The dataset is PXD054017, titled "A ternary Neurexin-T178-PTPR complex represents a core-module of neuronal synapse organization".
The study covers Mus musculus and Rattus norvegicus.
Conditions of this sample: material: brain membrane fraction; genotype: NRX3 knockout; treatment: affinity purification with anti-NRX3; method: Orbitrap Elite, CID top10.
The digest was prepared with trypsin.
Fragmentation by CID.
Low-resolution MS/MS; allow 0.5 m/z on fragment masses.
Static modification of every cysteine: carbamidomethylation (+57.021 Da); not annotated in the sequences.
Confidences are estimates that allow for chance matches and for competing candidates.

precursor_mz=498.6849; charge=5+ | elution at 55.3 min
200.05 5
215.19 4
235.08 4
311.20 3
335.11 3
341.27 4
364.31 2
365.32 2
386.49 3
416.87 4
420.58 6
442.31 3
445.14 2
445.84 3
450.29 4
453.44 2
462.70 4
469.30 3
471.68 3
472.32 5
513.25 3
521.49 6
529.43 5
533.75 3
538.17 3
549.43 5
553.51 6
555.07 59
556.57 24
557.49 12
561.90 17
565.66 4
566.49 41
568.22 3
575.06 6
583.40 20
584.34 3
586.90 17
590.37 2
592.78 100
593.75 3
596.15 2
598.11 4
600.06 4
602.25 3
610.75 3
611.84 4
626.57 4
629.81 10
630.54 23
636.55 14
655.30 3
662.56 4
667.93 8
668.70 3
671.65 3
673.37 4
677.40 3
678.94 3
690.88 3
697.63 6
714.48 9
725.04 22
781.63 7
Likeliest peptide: NLINQMLTINPAKRITAHEALK (99%)
Modified residues: none; Chemical formula: C109H189N33O31S; Theoretical neutral mass: 2488.3948 Da; Precursor mass error: -2.7 ppm; Share of listed intensity explained: 56%; Residues whose order the peaks leave open: N1-I3, N4-Q5, T8-I9, N10-K22
Explained peaks: 341.27 is b3, 555.07 is y15³⁺, 566.49 is b5-NH3, 583.40 is b5, 584.34 is b5 13C, 586.90 is y16-H2O³⁺, 592.78 is y16³⁺, 630.54 is y17-H2O³⁺, 636.55 is y17³⁺, 714.48 is b6, 725.04 is y13²⁺